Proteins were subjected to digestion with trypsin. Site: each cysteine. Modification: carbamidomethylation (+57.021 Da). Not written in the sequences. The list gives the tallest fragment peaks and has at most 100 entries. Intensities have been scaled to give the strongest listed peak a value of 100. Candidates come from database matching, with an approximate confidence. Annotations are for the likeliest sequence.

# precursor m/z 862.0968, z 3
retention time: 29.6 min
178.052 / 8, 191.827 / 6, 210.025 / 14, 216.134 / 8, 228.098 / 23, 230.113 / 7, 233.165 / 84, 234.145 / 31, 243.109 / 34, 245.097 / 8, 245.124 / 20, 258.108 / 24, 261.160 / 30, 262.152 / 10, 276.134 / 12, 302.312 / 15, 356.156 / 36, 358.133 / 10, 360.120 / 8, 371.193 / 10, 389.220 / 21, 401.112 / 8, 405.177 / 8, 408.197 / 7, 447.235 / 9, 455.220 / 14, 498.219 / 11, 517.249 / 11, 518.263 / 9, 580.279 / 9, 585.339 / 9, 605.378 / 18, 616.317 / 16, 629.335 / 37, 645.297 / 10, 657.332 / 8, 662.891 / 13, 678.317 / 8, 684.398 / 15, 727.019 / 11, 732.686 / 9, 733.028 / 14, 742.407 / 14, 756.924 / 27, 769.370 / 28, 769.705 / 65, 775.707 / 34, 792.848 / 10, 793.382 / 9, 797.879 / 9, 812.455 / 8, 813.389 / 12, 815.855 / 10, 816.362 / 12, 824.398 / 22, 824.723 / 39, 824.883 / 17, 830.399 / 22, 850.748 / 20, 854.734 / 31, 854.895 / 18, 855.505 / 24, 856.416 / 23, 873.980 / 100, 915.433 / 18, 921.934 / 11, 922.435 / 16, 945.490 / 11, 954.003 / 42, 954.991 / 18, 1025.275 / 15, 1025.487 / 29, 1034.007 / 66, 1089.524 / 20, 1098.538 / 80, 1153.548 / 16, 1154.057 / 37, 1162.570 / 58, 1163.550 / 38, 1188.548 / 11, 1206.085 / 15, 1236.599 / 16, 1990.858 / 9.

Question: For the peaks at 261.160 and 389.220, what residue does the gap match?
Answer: Observed difference: 128.060. Matching residue: glutamine (Q). Residue mass: 128.059.

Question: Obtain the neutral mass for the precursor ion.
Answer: 2583.269 Da, found by subtracting 1.00728 from the m/z and multiplying the difference by 3.

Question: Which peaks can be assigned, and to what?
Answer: 230.113 (int QE-CO) | 233.165 (a2) | 258.108 (int QE) | 261.160 (b2) | 276.134 (int FQ) | 389.220 (b3) | 405.177 (int FQE) | 518.263 (b4) | 605.378 (y11++) | 629.335 (y6) | 662.891 (y12++) | 742.407 (y7) | 756.924 (y14++) | 815.855 (b13++) | 816.362 (b13++ M+1) | 824.398 (y21+++) | 855.505 (y8) | 856.416 (prec-NH3+++) | 873.980 (y16++) | 921.934 (b15++) | 922.435 (b15++ M+1) | 945.490 (y17-NH3++) | 954.003 (y17++) | 1025.487 (y18-NH3++) | 1034.007 (y18++) | 1089.524 (y19-H2O++) | 1098.538 (y19++) | 1153.548 (y20-H2O++) | 1154.057 (y20-NH3++) | 1162.570 (y20++)

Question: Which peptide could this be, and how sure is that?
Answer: LFQECCPHSTDRVVLIGGKPDR
How sure: 99%
Competing matches: none found